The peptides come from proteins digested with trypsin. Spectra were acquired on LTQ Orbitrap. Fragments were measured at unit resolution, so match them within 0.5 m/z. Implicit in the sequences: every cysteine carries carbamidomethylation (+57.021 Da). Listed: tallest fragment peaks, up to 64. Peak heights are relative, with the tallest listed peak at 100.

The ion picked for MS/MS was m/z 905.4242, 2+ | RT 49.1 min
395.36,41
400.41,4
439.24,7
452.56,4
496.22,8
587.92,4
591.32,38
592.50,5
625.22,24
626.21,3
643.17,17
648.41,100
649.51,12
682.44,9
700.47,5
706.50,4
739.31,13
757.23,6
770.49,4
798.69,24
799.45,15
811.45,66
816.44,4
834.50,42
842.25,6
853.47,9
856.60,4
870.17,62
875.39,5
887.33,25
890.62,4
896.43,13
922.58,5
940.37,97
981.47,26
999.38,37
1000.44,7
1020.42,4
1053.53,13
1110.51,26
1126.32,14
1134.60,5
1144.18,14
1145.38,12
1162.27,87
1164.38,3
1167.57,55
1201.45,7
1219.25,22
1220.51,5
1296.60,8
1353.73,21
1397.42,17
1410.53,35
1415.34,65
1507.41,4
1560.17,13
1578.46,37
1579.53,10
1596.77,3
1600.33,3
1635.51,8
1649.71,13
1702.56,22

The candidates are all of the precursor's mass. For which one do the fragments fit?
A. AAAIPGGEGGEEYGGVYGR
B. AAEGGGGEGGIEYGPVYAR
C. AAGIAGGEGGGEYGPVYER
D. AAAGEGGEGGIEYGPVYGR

D; AAAGEGGEGGIEYGPVYGR. For the b and y ions, the match counts are 8 for A, 5 for B, 6 for C and 26 for D.

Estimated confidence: secure
Peak annotations:
- 395.36: y_3
- 591.32: y_5
- 648.41: y_6
- 811.45: y_7
- 940.37: y_8
- 1053.53: y_9
- 1110.51: y_10
- 1167.57: y_11
- 1296.60: y_12
- 1353.73: y_13
- 1410.53: y_14
- 770.49: y_15 2+
- 1596.77: y_16
- 798.69: y_16 2+
- 834.50: y_17 2+
- 643.17: b_8
- 700.47: b_9
- 757.23: b_10
- 999.38: b_12
- 1162.27: b_13
- 1219.25: b_14
- 1415.34: b_16
- 1578.46: b_17
- 1635.51: b_18
- 1649.71: y_17-H2O
- 439.24: b_6-H2O
- 496.22: b_7-H2O
- 625.22: b_8-H2O
- 739.31: b_10-H2O
- 981.47: b_12-H2O
- 1201.45: b_14-H2O
- 1397.42: b_16-H2O
- 842.25: a_11
- 870.17: b_11 or y_18 2+
- 896.43: p-H2O 2+
- 592.50: y_5 isotope
- 626.21: b_8-H2O isotope
- 649.51: y_6 isotope
- 1000.44: b_12 isotope
- 1579.53: b_17 isotope